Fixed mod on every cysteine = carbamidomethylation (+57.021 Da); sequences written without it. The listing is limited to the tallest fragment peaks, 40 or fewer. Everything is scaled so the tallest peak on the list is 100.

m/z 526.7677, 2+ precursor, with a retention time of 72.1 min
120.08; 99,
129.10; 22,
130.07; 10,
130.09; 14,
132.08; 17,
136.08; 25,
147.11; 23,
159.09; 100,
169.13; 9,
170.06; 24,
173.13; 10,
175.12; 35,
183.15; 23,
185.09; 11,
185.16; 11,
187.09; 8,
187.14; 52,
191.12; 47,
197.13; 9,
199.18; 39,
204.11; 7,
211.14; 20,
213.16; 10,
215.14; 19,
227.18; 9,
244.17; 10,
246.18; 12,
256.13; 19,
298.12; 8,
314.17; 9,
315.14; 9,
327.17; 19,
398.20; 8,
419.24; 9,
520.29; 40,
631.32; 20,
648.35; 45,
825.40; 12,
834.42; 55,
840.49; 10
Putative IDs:
- AFWQTMIR - high, 99%
Modified residues: none | Error: -6.1 ppm | Source protein: Ribosomal RNA processing protein 1 homolog A (Rrp1, P56183) | Residues whose order the peaks leave open: A1-F2, M6-I7
Peak annotations: 120.08 = immonium F; 159.09 = immonium W; 175.12 = y1; 191.12 = a2; 315.14 = int. WQ; 419.24 = y3; 520.29 = y4; 631.32 = y5-NH3; 648.35 = y5; 834.42 = y6

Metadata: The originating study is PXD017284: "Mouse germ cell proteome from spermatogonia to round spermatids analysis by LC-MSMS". The sample originates from Mus musculus. Experimental condition: material: male germ cells; fraction: fraction 5. Proteolysis: trypsin. Instrument: Q Exactive HF, HCD.